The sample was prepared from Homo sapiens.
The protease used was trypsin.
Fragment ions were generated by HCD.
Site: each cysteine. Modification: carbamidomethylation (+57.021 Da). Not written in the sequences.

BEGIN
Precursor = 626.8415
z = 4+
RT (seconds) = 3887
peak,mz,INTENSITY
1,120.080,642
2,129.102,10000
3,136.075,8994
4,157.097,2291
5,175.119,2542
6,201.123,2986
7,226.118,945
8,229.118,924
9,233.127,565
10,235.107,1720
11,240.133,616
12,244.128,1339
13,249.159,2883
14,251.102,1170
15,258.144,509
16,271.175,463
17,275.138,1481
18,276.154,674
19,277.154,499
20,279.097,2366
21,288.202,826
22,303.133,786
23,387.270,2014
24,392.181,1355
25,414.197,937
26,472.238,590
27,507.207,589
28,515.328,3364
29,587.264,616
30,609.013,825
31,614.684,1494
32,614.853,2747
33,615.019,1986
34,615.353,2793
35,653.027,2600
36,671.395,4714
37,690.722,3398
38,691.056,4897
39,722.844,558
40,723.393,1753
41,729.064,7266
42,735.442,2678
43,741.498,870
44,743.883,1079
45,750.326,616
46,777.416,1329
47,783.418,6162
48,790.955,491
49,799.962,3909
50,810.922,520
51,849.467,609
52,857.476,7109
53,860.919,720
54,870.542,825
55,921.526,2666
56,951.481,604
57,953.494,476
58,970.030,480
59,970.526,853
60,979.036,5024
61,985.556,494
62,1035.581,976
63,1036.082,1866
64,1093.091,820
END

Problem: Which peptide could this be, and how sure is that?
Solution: [Carbamyl]-LYDLDKDEKISRDELLQVLR - 99%

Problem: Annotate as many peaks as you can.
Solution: 175.119 -> y1, 288.202 -> y2, 387.270 -> y3, 515.328 -> y4, 741.498 -> y6, 870.542 -> y7, 985.556 -> y8, 614.853 -> y10++, 671.395 -> y11++, 735.442 -> y12++, 799.962 -> y13++, 857.476 -> y14++, 921.526 -> y15++, 614.684 -> y15+++, 979.036 -> y16++, 653.027 -> y16+++, 1035.581 -> y17++, 690.722 -> y17+++, 1093.091 -> y18++, 729.064 -> y18+++, 783.418 -> y19+++, 157.097 -> b1, 777.416 -> b19+++, 271.175 -> y2-NH3, 790.955 -> y13-H2O++, 970.030 -> y16-H2O++, 970.526 -> y16-NH3++, 129.102 -> a1, 201.123 -> int IS, 229.118 -> int DL, 240.133 -> int EK-H2O, 244.128 -> int DK, 251.102 -> int YD-CO, 258.144 -> int EK, 279.097 -> int YD, 392.181 -> int YDL, 472.238 -> int DLDK, 507.207 -> int YDLD, 136.075 -> Imm-Y, 615.019 -> y15+++ M+1, 615.353 -> y15+++ M+2, 691.056 -> y17+++ M+1, 1036.082 -> y17++ M+1

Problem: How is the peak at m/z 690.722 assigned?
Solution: The peak at m/z 690.722 belongs to y17+++, i.e. the last 17 residues (LDKDEKISRDELLQVLR), charge 3+.

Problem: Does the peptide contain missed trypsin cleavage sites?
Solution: Yes, 3: after K6, K9 and R12.